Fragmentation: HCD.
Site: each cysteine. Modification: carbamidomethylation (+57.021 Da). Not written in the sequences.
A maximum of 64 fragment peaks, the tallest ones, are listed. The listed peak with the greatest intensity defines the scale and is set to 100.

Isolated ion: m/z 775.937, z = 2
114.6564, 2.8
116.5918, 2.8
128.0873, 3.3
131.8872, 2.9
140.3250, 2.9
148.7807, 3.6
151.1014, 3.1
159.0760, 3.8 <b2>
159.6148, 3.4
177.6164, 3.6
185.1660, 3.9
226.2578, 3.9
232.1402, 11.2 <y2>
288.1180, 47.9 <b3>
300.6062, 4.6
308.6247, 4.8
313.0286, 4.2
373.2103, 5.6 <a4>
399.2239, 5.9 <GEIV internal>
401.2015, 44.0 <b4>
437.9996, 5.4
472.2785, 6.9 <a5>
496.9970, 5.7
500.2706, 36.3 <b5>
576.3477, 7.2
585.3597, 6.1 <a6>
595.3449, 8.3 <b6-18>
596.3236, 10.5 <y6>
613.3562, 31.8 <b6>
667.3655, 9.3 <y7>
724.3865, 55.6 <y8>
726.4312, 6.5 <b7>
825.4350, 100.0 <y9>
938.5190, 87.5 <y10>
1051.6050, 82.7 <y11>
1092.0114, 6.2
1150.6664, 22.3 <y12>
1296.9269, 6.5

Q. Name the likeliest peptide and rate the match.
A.
1) TGEIVLITGAGHGIGR [0.99]